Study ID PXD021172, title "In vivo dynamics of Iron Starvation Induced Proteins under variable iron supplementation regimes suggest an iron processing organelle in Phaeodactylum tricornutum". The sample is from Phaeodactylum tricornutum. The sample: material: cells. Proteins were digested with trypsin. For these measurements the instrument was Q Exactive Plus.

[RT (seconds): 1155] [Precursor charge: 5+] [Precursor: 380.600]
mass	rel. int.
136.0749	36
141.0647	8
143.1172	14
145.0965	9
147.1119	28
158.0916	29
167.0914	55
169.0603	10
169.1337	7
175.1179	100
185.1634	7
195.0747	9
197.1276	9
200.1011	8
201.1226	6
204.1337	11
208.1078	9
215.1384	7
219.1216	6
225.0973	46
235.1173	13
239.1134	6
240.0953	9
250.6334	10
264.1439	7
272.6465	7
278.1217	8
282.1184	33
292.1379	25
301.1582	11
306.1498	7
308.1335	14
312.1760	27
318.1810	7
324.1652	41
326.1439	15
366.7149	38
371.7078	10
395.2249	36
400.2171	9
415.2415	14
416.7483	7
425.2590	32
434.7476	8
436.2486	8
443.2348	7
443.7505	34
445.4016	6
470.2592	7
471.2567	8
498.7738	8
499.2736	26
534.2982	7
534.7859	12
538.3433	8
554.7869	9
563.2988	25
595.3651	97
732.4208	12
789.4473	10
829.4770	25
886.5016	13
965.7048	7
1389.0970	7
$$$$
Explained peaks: y1-NH3 = 158.09 | y1 = 175.12 | internal-AQ = 200.10 | internal-SH = 225.10 | internal-PH(+57.02)-CO = 264.14 | internal-PH(+57.02) = 292.14 | b3-H2O = 308.13 | y2 = 312.18 | internal-SHV = 324.17 | b3 = 326.14 | y6(2+) = 395.22 | y3 = 425.26 | y11(3+) = 443.23 | y7(2+) = 443.75 | y4 = 538.34 | y9-NH3(2+) = 563.30 | y5 = 595.37 | y6 = 789.45 | y7 = 886.50
Peptide candidates:
1. TSHVFNAQQPH(+57.02)GILHR (40%)
Neutral mass: 1897.964 Da